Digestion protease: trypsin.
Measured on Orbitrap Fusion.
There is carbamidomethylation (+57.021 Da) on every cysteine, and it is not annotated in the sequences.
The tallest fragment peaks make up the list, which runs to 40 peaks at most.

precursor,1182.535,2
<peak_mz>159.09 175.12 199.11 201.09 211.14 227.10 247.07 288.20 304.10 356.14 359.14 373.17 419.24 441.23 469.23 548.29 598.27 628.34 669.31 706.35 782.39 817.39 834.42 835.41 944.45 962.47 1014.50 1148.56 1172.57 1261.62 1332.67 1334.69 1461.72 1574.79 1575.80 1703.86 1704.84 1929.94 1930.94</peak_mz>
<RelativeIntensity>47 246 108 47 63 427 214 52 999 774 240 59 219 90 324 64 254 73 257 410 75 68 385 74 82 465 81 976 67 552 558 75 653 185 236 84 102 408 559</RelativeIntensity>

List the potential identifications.
MDGMPEEIEALWQQGTEMLR, 0.99

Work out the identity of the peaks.
b3	304.10
y9	1148.56
int PEE	356.14
y12	1461.72
y16 M+1	1930.94
y11	1332.67
y10	1261.62
y8	962.47
int PE	227.10
y6	706.35
y16	1929.94
y7	834.42
int PEEI	469.23
int PEEIEA	669.31
int PEEIE	598.27
y1	175.12
y13 M+1	1575.80
y3	419.24
b2	247.07
y13	1574.79
int PE-CO	199.11
y14	1703.86
y8-H2O	944.45
y7-NH3	817.39
y4	548.29
y2	288.20
int EA	201.09
imm W	159.09

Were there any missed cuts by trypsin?
No missed cleavages.

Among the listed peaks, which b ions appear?
b2 and b3.

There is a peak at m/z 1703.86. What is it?
The m/z 1703.86 peak is y14, meaning the last 14 residues (EIEALWQQGTEMLR), charge 1+.

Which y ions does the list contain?
y1, y2, y3, y4, y6, y7, y8, y9, y10, y11, y12, y13, y14 and y16.